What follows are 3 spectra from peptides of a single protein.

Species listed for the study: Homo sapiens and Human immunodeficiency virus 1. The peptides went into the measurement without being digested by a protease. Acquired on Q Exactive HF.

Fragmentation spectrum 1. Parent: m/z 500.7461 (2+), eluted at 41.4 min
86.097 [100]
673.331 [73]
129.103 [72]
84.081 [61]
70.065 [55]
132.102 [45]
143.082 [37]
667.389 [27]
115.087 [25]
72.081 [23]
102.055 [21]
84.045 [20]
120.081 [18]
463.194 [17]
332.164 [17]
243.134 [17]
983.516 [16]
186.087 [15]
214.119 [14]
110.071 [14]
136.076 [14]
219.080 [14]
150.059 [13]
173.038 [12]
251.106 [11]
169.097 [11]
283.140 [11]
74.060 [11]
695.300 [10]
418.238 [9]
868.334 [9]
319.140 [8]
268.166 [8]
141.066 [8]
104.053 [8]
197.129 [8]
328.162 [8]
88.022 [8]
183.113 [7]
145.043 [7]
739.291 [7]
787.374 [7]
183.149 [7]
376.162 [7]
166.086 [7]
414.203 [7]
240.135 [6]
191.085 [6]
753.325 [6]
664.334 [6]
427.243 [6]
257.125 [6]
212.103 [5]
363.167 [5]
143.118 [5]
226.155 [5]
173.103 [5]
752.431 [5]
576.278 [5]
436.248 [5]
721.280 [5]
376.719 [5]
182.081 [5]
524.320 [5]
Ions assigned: 182.08: y1 +Y, 319.14: y2 +H, 376.16: y3 +G, 463.19: y4 +S, 576.28: y5 +I, 673.33: y6 +P, 787.37: y7 +N, 143.08: b2 +AA, 214.12: b3 +A, 328.16: b4 +N, 115.09: a2, 257.13: int AAN, 283.14: int ANP, 70.07: imm. P, 86.10: imm. L/I, 110.07: imm. H, 136.08: imm. Y
Putative peptide: AAANPISGHY (confidence 99%)

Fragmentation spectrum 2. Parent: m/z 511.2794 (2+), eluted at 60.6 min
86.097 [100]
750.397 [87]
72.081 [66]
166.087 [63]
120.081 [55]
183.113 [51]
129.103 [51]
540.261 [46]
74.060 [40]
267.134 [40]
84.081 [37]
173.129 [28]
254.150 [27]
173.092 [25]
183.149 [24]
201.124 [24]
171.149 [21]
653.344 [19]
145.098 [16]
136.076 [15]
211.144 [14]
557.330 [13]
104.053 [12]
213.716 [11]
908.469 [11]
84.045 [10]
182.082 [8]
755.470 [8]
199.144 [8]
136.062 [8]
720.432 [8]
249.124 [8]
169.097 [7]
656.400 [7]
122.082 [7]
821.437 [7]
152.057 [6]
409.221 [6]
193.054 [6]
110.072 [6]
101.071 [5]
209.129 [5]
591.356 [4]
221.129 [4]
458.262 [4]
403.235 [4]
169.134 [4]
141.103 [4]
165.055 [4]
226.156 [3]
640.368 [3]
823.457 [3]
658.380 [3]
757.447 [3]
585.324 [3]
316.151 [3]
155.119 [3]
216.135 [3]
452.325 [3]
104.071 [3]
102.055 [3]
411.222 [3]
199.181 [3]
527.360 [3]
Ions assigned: 166.09: y1 +F, 409.22: y3 +SR, 540.26: y4 +M, 653.34: y5 +I, 750.40: y6 +P, 821.44: y7 +A, 411.22: y7²⁺, 908.47: y8 +S, 201.12: b2 +LS, 183.11: b2-H2O, 254.15: b3-H2O, 173.13: a2, 141.10: int AP-CO, 169.10: int AP, 183.15: int PI-CO, 211.14: int PI, 86.10: imm. L/I, 104.05: imm. M, 120.08: imm. F
Putative peptide: LSAPIMSRF (confidence 99%)

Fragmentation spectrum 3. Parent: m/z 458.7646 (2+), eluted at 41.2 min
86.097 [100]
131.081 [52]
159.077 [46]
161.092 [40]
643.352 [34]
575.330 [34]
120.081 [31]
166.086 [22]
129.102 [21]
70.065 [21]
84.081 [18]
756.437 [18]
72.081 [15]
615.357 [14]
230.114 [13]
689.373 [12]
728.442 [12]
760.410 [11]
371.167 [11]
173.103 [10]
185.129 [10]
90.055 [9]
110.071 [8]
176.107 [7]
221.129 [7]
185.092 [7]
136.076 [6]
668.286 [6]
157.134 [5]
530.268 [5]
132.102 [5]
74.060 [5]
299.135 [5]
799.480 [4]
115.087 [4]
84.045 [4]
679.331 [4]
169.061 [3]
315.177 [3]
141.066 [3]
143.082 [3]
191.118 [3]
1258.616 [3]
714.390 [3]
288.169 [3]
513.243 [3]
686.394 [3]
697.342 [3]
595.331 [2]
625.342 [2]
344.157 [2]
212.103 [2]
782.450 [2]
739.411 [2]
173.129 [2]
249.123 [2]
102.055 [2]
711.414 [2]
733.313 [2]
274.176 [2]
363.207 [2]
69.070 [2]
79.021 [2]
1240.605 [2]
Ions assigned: 90.06: y1 +A, 161.09: y2 +A, 274.18: y3 +L, 530.27: b5, 643.35: b6 +I, 756.44: b7 +L, 143.08: y2-H2O, 169.06: b2-NH3, 513.24: b5-NH3, 625.34: b6-H2O, 739.41: b7-NH3, 615.36: a6, 728.44: a7, 74.06: imm. T, 86.10: imm. L/I
Putative peptide: NARTSILAA (confidence 99%)
Probable second peptide in the scan: SAANPRGVF [z=2] - 159.08: b2, 166.09: y1, 230.11: b3, 344.16: b4, 575.33: y5, 689.37: y6, 760.41: y7

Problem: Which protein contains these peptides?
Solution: DNA replication licensing factor MCM6 (MCM6, Q14566, Homo sapiens).

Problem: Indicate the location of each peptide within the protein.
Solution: NARTSILAA (494-502), AAANPISGHY (501-510), LSAPIMSRF (522-530).

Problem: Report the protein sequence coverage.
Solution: The sequence coverage is 26 of 821 residues, equal to 3%.